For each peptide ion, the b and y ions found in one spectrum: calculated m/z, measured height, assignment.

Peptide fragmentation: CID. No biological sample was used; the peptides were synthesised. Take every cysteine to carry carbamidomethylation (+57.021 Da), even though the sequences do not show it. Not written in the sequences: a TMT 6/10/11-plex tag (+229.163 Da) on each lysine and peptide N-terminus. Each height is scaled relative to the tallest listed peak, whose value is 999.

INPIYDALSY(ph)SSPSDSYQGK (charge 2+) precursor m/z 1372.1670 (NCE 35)
433.297	60	y2
457.297	180	b2
554.350	40	b3
561.356	60	y3
667.434	140	b4
724.419	60	y4
811.451	699	y5
830.497	170	b5
864.390	10	y13^2
926.478	80	y6
945.524	999	b6
1013.510	40	y7
1016.561	230	b7
1038.954	10	y16^2
1110.563	659	y8
1129.646	390	b8
1144.022	30	y18^2
1197.595	210	y9
1201.044	40	y19^2
1216.677	130	b9
1284.627	270	y10
1459.707	50	b10
1527.657	110	y11
1546.739	70	b11
1614.689	240	y12
1633.771	60	b12
1727.773	100	y13
1730.824	20	b13
1798.810	490	y14
1817.856	20	b14
1913.837	110	y15
1932.883	270	b15

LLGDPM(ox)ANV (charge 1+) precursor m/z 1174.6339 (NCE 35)
343.254	20	b1
456.338	40	b2
513.360	30	b3
547.254	20	y5
628.387	999	b4
832.387	20	y8
872.475	30	b6
943.512	50	b7
1057.555	90	b8

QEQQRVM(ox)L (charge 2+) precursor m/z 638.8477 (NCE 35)
267.657	50	y4^2
279.137	140	y2
358.229	400	b1
378.206	80	y3
395.716	20	y6^2
450.248	859	b5^2
460.237	30	y7^2
487.271	999	b2
499.783	440	b6^2
534.307	120	y4
573.300	989	b7^2
615.330	519	b3
662.365	110	y5
743.389	290	b4
790.424	679	y6
899.490	80	b5
919.467	420	y7
998.558	60	b6

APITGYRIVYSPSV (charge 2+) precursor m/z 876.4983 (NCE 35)
301.207	220	b1
302.171	80	y3
389.203	20	y4
398.260	20	b2
460.764	10	y8^2
494.793	80	b7^2
511.344	60	b3
551.335	30	b8^2
552.266	10	y5
600.869	90	b9^2
612.392	50	b4
669.413	50	b5
682.400	160	b10^2
726.398	260	y13^2
774.443	50	b12^2
817.959	140	b13^2
832.477	40	b6
920.520	30	y8
988.578	20	b7
1083.583	30	y9
1101.662	20	b8
1140.605	100	y10
1200.730	70	b9
1241.652	110	y11
1354.737	30	y12
1363.794	70	b10
1450.826	100	b11
1451.789	999	y13

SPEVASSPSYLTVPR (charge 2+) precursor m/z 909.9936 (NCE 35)
272.172	50	y2
317.202	290	b1
371.240	20	y3
414.255	10	b2
472.288	30	y4
543.298	430	b3
585.372	60	y5
642.366	270	b4
713.403	290	b5
748.435	40	y6
751.896	40	y14^2
800.435	180	b6
835.467	30	y7
887.467	390	b7
932.520	450	y8
1019.552	230	y9
1071.552	50	b9
1106.584	440	y10
1177.621	589	y11
1234.615	50	b10
1276.690	360	y12
1347.699	60	b11
1405.732	60	y13
1448.747	40	b12
1502.785	999	y14
1547.815	90	b13
1644.868	20	b14

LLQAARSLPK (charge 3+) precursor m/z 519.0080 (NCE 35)
188.642	18	y1^2
237.168	70	y2^2
343.254	123	b1
376.276	158	y1
415.276	18	y5^2
441.790	280	b6^2
450.795	88	y6^2
456.338	123	b2
473.328	999	y2
485.306	140	b7^2
486.314	88	y7^2
541.848	105	b8^2
550.343	70	y8^2
584.397	158	b3
586.413	105	y3
590.374	35	b9^2
606.885	263	y9^2
655.434	228	b4
673.445	245	y4
726.471	140	b5
1082.688	53	b8

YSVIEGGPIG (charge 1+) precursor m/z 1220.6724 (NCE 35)
393.234	80	b1
480.266	190	b2
579.334	400	b3
642.346	10	y7
692.418	529	b4
821.461	919	b5
828.446	10	y9
878.482	500	b6
935.504	999	b7
1032.556	90	b8
1145.640	839	b9

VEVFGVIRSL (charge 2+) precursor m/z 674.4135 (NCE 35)
219.134	20	y2
329.239	210	b1
375.235	50	y3
458.281	490	b2
488.319	70	y4
557.350	280	b3
565.350	999	b8^2
587.388	50	y5
608.866	320	b9^2
644.409	200	y6
704.418	190	b4
761.440	360	b5
791.477	330	y7
860.508	619	b6
890.546	470	y8
973.592	250	b7
1019.588	549	y9

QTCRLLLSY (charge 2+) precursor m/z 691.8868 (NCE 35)
269.113	100	y2
358.229	180	b1
382.197	20	y3
388.208	300	b4^2
444.750	210	b5^2
459.276	80	b2
501.292	759	b6^2
513.276	10	y8^2
557.834	999	b7^2
601.350	719	b8^2
619.307	70	b3
764.466	50	y6
775.408	60	b4
888.492	40	b5
924.497	100	y7
1001.576	160	b6
1025.545	330	y8
1114.660	120	b7
1201.693	20	b8

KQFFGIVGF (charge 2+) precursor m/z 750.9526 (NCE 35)
492.282	40	y5
505.315	30	b4^2
533.826	100	b5^2
587.428	30	b1
590.368	999	b6^2
639.902	939	b7^2
668.413	350	b8^2
715.487	20	b2
862.555	20	b3
1009.624	20	b4
1066.645	10	b5
1179.729	20	b6

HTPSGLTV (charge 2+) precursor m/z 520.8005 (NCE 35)
219.134	180	y2
355.195	213	b5^2
367.229	49	b1
389.239	49	y4
411.737	720	b6^2
462.261	999	b7^2
468.277	197	b2
573.324	164	y6
652.362	65	b4
674.372	33	y7
709.383	115	b5
822.467	442	b6

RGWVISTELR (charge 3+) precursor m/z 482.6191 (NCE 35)
175.119	100	y1
222.150	10	b2^2
288.203	659	y2
315.190	30	b3^2
364.724	60	b4^2
386.271	10	b1
417.246	20	y3
421.266	60	b5^2
443.293	10	b2
464.782	70	b6^2
515.306	80	b7^2
518.293	30	y4
579.827	999	b8^2
605.325	130	y5
629.372	10	b3
636.369	200	b9^2
718.409	60	y6
728.440	20	b4
817.478	10	y7
841.525	20	b5

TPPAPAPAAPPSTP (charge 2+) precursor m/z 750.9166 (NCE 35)
331.218	30	b1
401.203	10	y4
498.256	480	y5
569.293	40	y6
596.361	30	b4
693.413	350	b5
764.450	110	b6
905.473	20	y10
932.540	90	b8
1003.577	999	b9
1170.615	30	y13
1284.715	20	b12